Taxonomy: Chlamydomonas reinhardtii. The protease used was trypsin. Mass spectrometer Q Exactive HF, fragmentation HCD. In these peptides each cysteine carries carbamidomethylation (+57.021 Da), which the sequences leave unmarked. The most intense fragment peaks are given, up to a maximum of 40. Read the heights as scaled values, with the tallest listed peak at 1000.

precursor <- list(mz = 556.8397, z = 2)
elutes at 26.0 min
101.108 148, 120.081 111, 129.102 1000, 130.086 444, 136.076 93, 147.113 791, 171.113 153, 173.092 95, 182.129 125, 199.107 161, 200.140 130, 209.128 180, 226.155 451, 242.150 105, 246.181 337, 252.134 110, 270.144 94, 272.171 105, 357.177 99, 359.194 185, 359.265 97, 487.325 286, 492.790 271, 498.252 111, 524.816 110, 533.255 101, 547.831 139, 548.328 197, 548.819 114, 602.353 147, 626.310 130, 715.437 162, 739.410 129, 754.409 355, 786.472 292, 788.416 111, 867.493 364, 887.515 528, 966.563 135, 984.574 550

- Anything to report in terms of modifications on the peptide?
  No.

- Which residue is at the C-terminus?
  The residue is lysine (K).

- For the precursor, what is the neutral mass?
  1111.665 Da, which is the difference m/z − 1.00728 multiplied by 2.

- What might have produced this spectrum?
  KPTALDGALVK
Estimated probability: 0.99

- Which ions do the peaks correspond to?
  101.108  a1
129.102  y1-H2O
130.086  y1-NH3
147.113  y1
171.113  internal PT-CO
173.092  internal TA
199.107  internal PT
209.128  b2-NH3
226.155  b2
242.150  internal GAL
246.181  y2
252.134  internal PTA-H2O
270.144  internal PTA
357.177  internal ALDG
359.265  y3
487.325  y5
492.790  y10²⁺
498.252  internal PTALD
547.831  parent-H2O²⁺
548.328  parent-NH3²⁺
602.353  y6
715.437  y7
754.409  b8
786.472  y8
867.493  b9
887.515  y9
966.563  b10
984.574  y10